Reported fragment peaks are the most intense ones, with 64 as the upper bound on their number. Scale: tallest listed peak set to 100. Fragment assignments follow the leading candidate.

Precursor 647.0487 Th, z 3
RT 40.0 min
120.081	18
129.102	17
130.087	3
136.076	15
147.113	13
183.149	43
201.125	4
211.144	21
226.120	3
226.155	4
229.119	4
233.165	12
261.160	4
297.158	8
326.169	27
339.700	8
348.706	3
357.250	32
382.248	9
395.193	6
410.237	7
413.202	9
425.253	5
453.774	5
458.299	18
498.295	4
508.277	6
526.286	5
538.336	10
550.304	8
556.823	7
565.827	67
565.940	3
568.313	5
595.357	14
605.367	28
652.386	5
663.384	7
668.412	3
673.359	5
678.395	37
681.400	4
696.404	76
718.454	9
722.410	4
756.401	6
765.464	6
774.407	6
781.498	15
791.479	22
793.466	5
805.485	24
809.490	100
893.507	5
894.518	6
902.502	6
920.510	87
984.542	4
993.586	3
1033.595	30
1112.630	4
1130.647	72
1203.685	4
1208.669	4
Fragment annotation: b9 (809.490), y8 (920.510), b8 (696.404), y10 (1130.647), y10++ (565.827), internal-IP-CO (183.149), b8-H2O (678.395), y3 (357.250), y9 (1033.595), y5 (605.367), internal-PID (326.169), y7 (805.485), b9-H2O (791.479), internal-IP (211.144), y4 (458.299), imm. F (120.081), y1-H2O (129.102), a9 (781.498), b7 (595.357), y1 (147.113), b6 (538.336), y6 (718.454), internal-PIDS (413.202), b8-H2O++ (339.700), internal-PGAA (297.158), y10-H2O++ (556.823), y8-H2O (902.502), b10++ (453.774), y15++ (793.466), internal-PIDSI (526.286), internal-PIDSIF (673.359), b5 (425.253), b6-NH3++ (261.160), internal-SI (201.125), y10-H2O (1112.630), b13-H2O (1203.685), b2 (226.155), internal-ID (229.119), y1-NH3 (130.087), a8 (668.412), b8++ (348.706), internal-PGA (226.120)
Peptide: KPGAAIGTIPIDSIFTPIK
Match probability: 0.99
Close rivals: none in contention
Calculated mass: 1938.1190 Da; Precursor mass error: +2.7 ppm; Matched intensity: 87%; Cleavages seen: 15 of 18; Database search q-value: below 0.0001; Protein's organism: Cellulophaga lytica; Residues whose order the peaks leave open: K1-P2, G3-A4, P17-I18

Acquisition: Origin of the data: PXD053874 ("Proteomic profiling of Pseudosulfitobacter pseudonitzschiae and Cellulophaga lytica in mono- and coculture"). Species in the dataset: Cellulophaga lytica and Pseudosulfitobacter pseudonitzschiae. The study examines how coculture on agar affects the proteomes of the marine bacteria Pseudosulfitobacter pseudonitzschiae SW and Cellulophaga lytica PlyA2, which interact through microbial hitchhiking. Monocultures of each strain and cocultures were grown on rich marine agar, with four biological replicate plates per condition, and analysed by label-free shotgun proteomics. Protease used: trypsin. Fragmentation: HCD; instrument: Orbitrap Exploris 480.